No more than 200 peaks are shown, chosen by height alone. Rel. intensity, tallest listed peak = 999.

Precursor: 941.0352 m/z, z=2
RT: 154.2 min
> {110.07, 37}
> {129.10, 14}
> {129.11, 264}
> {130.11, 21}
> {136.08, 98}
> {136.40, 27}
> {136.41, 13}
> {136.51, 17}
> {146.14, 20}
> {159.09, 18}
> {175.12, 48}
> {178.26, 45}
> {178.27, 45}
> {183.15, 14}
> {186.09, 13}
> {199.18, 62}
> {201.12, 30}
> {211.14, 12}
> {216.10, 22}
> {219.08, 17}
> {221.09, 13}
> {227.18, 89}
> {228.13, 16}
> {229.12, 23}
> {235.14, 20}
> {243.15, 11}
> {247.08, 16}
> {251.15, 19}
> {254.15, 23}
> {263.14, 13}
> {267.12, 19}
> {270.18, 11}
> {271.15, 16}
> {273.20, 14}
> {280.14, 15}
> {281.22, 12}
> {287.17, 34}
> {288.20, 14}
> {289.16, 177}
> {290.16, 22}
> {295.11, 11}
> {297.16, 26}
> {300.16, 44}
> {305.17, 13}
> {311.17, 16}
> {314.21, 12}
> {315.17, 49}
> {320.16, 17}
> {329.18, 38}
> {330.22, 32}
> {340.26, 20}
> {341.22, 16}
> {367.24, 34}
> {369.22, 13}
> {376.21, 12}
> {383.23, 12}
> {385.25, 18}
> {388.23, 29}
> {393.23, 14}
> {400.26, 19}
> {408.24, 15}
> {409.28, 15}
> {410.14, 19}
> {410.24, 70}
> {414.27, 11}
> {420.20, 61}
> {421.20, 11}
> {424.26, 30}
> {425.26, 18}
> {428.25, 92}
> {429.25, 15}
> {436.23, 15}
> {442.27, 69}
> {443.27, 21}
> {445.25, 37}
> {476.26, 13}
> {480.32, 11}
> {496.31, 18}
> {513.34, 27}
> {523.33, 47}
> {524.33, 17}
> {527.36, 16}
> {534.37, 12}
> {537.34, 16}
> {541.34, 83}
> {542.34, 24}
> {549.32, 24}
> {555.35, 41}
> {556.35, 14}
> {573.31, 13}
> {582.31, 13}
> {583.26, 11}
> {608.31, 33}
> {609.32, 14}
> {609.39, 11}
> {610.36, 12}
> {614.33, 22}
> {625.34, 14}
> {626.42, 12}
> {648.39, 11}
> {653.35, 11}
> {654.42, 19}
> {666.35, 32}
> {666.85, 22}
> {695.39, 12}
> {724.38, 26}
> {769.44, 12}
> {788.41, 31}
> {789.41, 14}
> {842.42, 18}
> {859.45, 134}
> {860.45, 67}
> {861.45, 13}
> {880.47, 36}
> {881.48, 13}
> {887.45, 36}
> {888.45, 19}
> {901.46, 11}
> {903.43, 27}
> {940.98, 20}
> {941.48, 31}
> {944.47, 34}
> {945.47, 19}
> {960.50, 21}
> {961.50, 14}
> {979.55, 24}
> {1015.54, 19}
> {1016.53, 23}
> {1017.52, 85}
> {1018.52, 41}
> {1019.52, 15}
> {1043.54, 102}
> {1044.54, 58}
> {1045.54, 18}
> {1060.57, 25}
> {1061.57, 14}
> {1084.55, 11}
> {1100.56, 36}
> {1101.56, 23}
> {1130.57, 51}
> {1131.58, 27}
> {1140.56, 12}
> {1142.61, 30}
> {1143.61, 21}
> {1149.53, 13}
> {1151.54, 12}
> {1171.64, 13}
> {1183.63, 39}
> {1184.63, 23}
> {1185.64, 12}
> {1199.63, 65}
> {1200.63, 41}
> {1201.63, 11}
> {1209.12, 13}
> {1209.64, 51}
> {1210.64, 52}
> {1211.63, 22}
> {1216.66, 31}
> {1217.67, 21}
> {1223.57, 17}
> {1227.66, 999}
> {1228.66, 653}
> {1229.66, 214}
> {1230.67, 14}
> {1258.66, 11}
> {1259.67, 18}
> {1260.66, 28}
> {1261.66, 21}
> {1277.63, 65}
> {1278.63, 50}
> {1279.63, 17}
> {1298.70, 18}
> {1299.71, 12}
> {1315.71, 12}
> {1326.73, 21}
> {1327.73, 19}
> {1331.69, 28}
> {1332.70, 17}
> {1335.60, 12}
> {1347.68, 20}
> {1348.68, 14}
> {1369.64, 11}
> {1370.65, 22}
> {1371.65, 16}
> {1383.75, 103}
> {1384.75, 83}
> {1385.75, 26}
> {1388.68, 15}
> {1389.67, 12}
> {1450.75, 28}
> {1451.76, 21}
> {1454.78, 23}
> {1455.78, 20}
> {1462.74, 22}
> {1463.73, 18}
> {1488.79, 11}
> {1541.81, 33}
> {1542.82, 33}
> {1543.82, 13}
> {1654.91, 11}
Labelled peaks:
ion	m/z
y(1)	175.12
a(2)	199.18
internal SAG	216.10
b(2)	227.18
internal AGV	228.13
internal GVP	254.15
y(2)	288.20
internal IIS	314.21
internal SAGV	315.17
internal ISAG	329.18
b(3)	340.26
internal GVPL	367.24
internal PLGT	369.22
internal IISA	385.25
b(4)-H2O	409.28
b(5)-H2O	480.32
a(6)	527.36
b(6)-H2O	537.34
b(6)	555.35
b(6) 13C	556.35
y(12)^2+	614.33
a(7)	626.42
b(7)	654.42
y(8)-NH3	842.42
y(8)	859.45
y(8) 13C	860.45
y(8) 13C2	861.45
y(9)	960.50
y(9) 13C	961.50
y(10)	1017.52
y(10) 13C	1018.52
y(10) 13C2	1019.52
y(12)-H2O	1209.64
y(12)-NH3	1210.64
y(12)-NH3 13C	1211.63
y(12)	1227.66
y(12) 13C	1228.66
y(12) 13C2	1229.66
y(12) 13C3	1230.67
y(13)	1326.73
y(13) 13C	1327.73
y(14)	1383.75
y(14) 13C	1384.75
y(14) 13C2	1385.75
y(15)	1454.78
y(15) 13C	1455.78
y(16)	1541.81
y(16) 13C	1542.82
y(16) 13C2	1543.82
y(17)	1654.91
Top hit: IIISAGVPLGTPGATNMLR
Estimated probability: 50%
Could also be: IIISAGVPLGTPGATNMIR, 50%
Precursor neutral mass: 1880.056 Da

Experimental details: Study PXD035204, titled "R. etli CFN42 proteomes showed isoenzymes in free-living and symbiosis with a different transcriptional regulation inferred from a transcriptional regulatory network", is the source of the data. Taxon: Rhizobium etli CFN 42. Sample conditions: strain: CFN42; material: free-living cells; setting: free-living culture; time: 6 h growth; medium: minimal medium with ammonium chloride and succinate. Proteolytic enzyme: trypsin. The instrument was LTQ, and the fragmentation method was HCD.